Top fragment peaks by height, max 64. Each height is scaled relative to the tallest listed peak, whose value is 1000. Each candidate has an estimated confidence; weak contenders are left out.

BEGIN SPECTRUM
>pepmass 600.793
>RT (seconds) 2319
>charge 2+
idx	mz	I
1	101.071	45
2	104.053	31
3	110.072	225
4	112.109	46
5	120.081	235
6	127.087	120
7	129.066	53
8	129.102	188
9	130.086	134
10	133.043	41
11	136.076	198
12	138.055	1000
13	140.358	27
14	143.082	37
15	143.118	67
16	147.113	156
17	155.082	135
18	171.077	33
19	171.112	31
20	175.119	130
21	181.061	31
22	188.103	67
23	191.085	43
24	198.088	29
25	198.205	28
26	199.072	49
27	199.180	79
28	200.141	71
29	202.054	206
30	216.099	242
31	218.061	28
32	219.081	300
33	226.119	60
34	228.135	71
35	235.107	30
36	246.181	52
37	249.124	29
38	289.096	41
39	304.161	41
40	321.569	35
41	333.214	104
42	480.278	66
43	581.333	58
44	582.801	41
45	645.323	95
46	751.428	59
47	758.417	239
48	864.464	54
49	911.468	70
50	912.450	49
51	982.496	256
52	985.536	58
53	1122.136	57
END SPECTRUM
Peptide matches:
#1 AM(ox)AC(cam)GLTFSVK | very strong, 99%
Modifications: oxidation on M2 and carbamidomethylation on C4; Chemical formula: C51H85N13O16S2; Monoisotopic mass: 1199.5679 Da; Bonds covered: 8 of 10; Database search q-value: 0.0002; Measured neutral mass: 1199.571 Da; Residues whose order the peaks leave open: A1-M2, G5-L6
Fragment ions: 147.113 is y1 +K; 246.181 is y2 +V; 333.214 is y3 +S; 480.278 is y4 +F; 581.333 is y5 +T; 751.428 is y7 +GL; 911.468 is y8 +C(cam); 982.496 is y9 +A; 219.081 is b2 +AM(ox); 129.102 is y1-H2O; 130.086 is y1-NH3; 155.082 is b2-CH4SO; 226.119 is b3-CH4SO; 191.085 is a2; 289.096 is int(AC(cam)G); 104.053 is imm M; 120.081 is imm F; 133.043 is imm C(cam)

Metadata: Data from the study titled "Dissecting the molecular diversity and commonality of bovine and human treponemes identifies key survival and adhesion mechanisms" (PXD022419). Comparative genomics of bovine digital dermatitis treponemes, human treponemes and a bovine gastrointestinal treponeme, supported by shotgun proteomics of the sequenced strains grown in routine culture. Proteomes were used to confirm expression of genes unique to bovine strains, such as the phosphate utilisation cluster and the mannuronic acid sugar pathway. Experimental condition: organism: Treponema pedis; material: cell pellet. The proteins were cleaved with trypsin. The instrument was Q Exactive.